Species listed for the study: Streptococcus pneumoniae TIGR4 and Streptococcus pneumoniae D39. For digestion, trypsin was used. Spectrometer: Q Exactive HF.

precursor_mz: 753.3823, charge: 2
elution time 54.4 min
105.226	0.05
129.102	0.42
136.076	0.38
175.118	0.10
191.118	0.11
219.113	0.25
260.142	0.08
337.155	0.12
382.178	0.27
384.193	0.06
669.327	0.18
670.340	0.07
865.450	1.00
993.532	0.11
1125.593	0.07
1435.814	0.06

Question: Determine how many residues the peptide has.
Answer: 13 residues in total.

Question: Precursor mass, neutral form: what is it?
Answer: 1504.750 Da, found by subtracting 1.00728 from the m/z and multiplying the difference by 2.

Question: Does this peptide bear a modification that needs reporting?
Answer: None to report.

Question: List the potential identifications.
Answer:
1. AFYMKPVPGNPER	99%

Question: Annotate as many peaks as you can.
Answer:
136.076 → Y immonium
175.118 → y1
191.118 → a2
219.113 → b2
260.142 → internal MK
382.178 → b3
384.193 → y3-NH3
669.327 → y6
865.450 → y8
993.532 → y9

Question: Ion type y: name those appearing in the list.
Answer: y1, y6, y8 and y9.

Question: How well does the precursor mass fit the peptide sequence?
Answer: Calculation gives m/z 753.3821, hence an error of +0.3 ppm.

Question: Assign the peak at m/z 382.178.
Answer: That's b3 at m/z 382.178, in other words the first 3 residues (AFY), charge 1+.